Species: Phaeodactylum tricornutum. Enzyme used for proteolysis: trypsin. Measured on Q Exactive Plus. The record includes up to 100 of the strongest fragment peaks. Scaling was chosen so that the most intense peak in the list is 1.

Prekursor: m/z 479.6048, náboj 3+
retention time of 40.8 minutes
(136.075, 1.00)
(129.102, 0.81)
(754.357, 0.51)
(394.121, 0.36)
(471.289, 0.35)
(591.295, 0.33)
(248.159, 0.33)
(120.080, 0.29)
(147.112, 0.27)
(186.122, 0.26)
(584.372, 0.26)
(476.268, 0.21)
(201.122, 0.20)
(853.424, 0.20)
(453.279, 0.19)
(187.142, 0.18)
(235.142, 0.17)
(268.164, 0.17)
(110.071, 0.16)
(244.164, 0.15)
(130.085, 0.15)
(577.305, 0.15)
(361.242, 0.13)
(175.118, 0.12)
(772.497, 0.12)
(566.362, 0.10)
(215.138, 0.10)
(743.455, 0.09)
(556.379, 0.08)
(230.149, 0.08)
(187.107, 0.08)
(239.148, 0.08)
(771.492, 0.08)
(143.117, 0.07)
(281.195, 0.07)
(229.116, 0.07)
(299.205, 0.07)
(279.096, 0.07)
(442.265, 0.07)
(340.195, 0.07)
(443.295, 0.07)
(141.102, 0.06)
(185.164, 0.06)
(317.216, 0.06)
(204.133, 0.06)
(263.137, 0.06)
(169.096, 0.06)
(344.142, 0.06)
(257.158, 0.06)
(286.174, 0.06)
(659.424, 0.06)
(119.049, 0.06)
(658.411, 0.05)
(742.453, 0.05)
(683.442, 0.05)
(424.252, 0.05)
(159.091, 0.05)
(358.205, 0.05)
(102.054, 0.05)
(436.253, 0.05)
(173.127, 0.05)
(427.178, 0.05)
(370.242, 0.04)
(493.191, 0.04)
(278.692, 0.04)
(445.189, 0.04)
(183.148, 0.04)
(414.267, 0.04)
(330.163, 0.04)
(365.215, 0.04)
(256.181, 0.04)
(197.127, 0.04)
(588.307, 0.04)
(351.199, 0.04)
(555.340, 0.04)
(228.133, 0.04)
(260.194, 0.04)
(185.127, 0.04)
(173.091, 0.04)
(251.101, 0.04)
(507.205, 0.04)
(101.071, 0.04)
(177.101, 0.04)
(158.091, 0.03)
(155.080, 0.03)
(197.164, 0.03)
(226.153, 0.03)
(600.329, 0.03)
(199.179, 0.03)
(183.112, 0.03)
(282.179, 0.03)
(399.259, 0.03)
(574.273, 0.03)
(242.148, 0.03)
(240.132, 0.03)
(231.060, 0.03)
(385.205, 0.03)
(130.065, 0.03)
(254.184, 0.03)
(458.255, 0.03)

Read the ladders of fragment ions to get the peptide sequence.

The precursor m/z of 479.6048 at charge 3+ translates to a neutral mass of 1435.793 Da.

Reading from the C-terminal end, the y series starts at water plus a proton (19.018):
y1 147.112: +128.094 = K
y2 248.159: +101.047 = T
y3 361.242: +113.083 = L/I
y4 476.268: +115.026 = D
y5 591.295: +115.027 = D
y6 754.357: +163.062 = Y
y7 853.424: +99.067 = V
Remainder from the last y ion to MH+: 583.38 = an unassigned stretch

b ladder (N-terminus first), start = proton (1.007):
b2 186.122: +185.115 = perhaps G + K (order unknown)
b3 257.158: +71.036 = A
b4 358.205: +101.047 = T
b5 471.289: +113.084 = L/I
b6 584.372: +113.083 = L/I
b7 683.442: +99.070 = V

So far the sequence reads <gap 185.115>ATLLVYDDLTK, with masses in place of the unread parts. I and L are not distinguished.

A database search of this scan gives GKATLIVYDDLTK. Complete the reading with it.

185.115 Da is GK, whose residues add up to 185.116.
Its calculated mass is 1435.792 Da, and the precursor gives 1435.793.

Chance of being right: 0.99
Peak labels: 136.08 -> Y immonium | 129.10 -> y1-H2O | 754.36 -> y6 | 394.12 -> internal YDD | 471.29 -> b5 | 591.30 -> y5 | 248.16 -> y2 | 120.08 -> b3-H2O^2 | 147.11 -> y1 | 186.12 -> b2 | 584.37 -> b6 | 476.27 -> y4 | 201.12 -> internal DL-CO | 853.42 -> y7 | 453.28 -> b5-H2O | 187.14 -> internal TL-CO | 235.14 -> internal VY-CO | 268.16 -> internal ATL-H2O | 130.09 -> y1-NH3 | 361.24 -> y3 | 566.36 -> b6-H2O | 215.14 -> internal TL | 556.38 -> a6 | 230.15 -> y2-H2O | 239.15 -> b3-H2O | 229.12 -> internal DL | 279.10 -> internal YD | 340.20 -> b4-H2O | 443.30 -> a5 | 263.14 -> internal VY | 169.10 -> b2-NH3 | 344.14 -> internal DDL | 257.16 -> b3 | 286.17 -> internal ATL | 683.44 -> b7 | 358.21 -> b4 | 493.19 -> internal VYDD | 445.19 -> internal DDLT | 414.27 -> internal KATL | 330.16 -> internal DLT | 197.13 -> internal TL-H2O | 173.09 -> internal AT | 251.10 -> internal YD-CO | 507.21 -> internal YDDL | 155.08 -> internal AT-H2O | 399.26 -> internal ATLI | 574.27 -> y5-NH3 | 240.13 -> b3-NH3 | 231.06 -> internal DD | 458.26 -> y4-H2O